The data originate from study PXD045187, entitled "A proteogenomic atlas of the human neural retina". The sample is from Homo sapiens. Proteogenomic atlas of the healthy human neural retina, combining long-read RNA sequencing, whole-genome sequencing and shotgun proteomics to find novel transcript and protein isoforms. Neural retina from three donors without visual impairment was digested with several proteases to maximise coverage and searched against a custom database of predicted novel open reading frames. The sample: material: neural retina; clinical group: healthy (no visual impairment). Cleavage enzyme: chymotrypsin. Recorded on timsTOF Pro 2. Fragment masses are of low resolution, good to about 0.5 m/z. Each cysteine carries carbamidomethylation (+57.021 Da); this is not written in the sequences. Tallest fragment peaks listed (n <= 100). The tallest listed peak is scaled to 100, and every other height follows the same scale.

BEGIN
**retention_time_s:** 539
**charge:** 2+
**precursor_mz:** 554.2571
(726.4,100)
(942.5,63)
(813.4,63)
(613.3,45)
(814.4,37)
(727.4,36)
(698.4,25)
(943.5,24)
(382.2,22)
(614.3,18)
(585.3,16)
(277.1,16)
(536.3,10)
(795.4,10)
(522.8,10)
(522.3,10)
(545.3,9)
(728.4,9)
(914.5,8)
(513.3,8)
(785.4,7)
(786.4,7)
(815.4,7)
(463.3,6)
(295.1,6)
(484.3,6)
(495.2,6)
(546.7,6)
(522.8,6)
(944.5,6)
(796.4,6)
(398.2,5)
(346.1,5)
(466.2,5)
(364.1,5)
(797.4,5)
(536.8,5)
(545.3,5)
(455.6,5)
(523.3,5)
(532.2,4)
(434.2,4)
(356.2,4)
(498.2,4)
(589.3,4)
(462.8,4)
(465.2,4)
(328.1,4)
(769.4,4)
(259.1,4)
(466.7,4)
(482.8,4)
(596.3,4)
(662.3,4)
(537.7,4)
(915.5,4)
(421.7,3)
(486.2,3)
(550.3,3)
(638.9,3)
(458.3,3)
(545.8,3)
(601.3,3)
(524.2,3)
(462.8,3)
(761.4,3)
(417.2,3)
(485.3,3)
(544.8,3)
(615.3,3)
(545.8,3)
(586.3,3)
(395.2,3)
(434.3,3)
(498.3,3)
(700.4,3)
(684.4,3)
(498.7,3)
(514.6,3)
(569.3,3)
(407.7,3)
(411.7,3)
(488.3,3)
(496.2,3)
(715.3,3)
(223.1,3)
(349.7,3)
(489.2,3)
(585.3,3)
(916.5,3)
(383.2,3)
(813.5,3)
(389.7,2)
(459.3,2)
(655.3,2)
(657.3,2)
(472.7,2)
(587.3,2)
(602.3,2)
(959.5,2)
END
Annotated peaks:
726.4 b7
942.5 b9
813.4 b8
613.3 b6
727.4 b7+i
698.4 a7
943.5 b9+i
382.2 y3
614.3 b6+i
585.3 a6
277.1 y2-H2O
795.4 b8-H2O
545.3 parent-H2O(2+)
914.5 a9
295.1 y2
484.3 b5
495.2 y4
364.1 y3-H2O
356.2 b3
596.3 b6-NH3
395.2 b4-H2O
496.2 y4+i
383.2 y3+i
Best candidate: RAQGAEISEM(+15.99) (prob. 99%)
Precursor error: -2.7 ppm
Matched intensity: 59%
Cleavages seen: 6 of 9
Protein match: Cyclic nucleotide-gated channel beta-1 (CNGB1, Q14028)
Residues: 86-95
Protein's organism: Homo sapiens
Measured neutral mass: 1106.500 Da